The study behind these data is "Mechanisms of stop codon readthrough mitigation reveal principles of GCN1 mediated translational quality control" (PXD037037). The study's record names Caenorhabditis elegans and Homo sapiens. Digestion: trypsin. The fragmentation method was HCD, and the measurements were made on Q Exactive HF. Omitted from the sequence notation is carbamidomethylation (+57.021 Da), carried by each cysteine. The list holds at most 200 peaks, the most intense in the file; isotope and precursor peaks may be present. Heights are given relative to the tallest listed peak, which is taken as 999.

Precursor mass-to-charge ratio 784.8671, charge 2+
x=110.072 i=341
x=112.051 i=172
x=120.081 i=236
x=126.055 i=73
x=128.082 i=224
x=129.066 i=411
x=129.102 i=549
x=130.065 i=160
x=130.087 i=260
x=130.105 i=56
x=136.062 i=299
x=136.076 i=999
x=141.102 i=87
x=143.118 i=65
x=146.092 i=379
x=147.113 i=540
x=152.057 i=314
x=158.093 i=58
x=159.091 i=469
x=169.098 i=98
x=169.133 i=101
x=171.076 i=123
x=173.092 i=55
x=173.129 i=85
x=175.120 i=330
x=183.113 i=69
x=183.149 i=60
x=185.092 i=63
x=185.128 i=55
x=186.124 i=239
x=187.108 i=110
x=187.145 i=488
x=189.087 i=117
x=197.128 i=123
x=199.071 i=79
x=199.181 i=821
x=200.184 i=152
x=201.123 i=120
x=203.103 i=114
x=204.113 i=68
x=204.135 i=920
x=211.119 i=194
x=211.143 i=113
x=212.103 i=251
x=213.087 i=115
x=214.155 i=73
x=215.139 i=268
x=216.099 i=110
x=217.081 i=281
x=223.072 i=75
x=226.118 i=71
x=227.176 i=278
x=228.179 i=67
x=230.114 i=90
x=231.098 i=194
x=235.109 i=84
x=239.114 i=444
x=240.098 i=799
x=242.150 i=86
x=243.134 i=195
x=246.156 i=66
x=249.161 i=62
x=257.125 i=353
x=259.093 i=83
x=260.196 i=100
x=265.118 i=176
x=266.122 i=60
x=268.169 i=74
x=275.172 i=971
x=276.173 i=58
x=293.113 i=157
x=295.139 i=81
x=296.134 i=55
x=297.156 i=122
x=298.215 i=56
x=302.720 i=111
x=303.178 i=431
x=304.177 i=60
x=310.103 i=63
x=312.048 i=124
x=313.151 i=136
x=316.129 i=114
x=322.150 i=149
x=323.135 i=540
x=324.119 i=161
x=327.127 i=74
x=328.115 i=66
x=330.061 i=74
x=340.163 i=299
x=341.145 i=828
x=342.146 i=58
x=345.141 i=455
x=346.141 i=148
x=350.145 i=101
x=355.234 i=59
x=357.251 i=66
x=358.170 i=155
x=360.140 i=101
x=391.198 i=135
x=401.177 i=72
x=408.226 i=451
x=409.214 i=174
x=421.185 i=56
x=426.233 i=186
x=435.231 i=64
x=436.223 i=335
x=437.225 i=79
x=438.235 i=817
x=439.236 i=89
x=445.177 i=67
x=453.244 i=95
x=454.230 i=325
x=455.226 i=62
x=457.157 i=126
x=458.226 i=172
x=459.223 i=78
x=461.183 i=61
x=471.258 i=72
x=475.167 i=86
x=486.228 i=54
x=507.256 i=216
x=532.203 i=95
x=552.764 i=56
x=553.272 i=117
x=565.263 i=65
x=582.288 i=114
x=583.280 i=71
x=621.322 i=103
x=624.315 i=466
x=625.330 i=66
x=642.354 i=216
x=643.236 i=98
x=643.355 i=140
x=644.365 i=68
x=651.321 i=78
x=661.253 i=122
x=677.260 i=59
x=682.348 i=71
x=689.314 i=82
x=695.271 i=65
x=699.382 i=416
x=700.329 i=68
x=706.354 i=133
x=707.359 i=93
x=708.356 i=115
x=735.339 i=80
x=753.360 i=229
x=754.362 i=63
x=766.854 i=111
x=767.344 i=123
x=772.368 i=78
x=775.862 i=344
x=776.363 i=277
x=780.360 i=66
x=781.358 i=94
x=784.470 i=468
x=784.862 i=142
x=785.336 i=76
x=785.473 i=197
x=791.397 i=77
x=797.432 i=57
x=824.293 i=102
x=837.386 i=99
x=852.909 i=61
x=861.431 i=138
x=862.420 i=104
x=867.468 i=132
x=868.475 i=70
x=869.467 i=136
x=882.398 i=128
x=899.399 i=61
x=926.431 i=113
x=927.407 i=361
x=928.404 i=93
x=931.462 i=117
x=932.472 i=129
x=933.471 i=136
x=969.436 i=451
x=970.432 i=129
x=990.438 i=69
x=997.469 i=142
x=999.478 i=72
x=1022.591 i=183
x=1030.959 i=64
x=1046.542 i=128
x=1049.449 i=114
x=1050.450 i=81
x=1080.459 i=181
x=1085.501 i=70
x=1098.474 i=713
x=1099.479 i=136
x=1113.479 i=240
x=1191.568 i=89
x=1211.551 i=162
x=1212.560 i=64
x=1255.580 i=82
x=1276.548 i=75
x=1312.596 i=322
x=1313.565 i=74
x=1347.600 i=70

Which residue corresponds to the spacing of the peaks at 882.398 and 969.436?
gap=87.038; residue=serine (S); residue mass=87.032

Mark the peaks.
147.113 [y1 +K], 204.135 [y2 +G], 275.172 [y3 +A], 438.235 [y4 +Y], 624.315 [y5 +W], 753.360 [y6 +E], 882.398 [y7 +E], 969.436 [y8 +S], 1098.474 [y9 +E], 1211.551 [y10 +I], 1312.596 [y11 +T], 257.125 [b2 +QQ], 358.170 [b3 +T], 471.258 [b4 +I], 129.102 [y1-H2O], 130.087 [y1-NH3], 186.124 [y2-H2O], 187.108 [y2-NH3], 735.339 [y6-H2O], 1080.459 [y9-H2O], 239.114 [b2-H2O], 240.098 [b2-NH3], 340.163 [b3-H2O], 341.145 [b3-NH3], 453.244 [b4-H2O], 454.230 [b4-NH3], 582.288 [b5-H2O], 927.407 [b8-H2O], 1113.479 [b9-H2O], 1276.548 [b10-H2O], 775.862 [prec-H2O++], 784.862 [prec++], 129.066 [int(AG)], 187.145 [int(TI-CO)], 189.087 [int(ES-CO)], 197.128 [int(TI-H2O)], 199.071 [int(ES-H2O)], 212.103 [int(QT-H2O)], 215.139 [int(TI)], 217.081 [int(ES)], 230.114 [int(QT)], 231.098 [int(EE-CO)], 235.109 [int(YA)], 243.134 [int(IE)], 259.093 [int(EE)], 316.129 [int(EW)], 421.185 [int(WYA)], 475.167 [int(ESEE)], 532.203 [int(SEEW)], 136.076 [immonium Y], 159.091 [immonium W], 130.105 [y1-H2O 13C], 276.173 [y3 13C], 342.146 [b3-NH3 13C], 439.236 [y4 13C], 754.362 [y6 13C], 776.363 [prec-H2O++ 13C], 928.404 [b8-H2O 13C], 970.432 [y8 13C], 1099.479 [y9 13C], 1212.560 [y10 13C]

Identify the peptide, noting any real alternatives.
1. QQTIESEEWYAGK - 99%

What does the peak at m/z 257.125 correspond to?
m/z 257.125 = b2; the first 2 residues (QQ), charge 1+.

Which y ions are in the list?
y1, y2, y3, y4, y5, y6, y7, y8, y9, y10 and y11.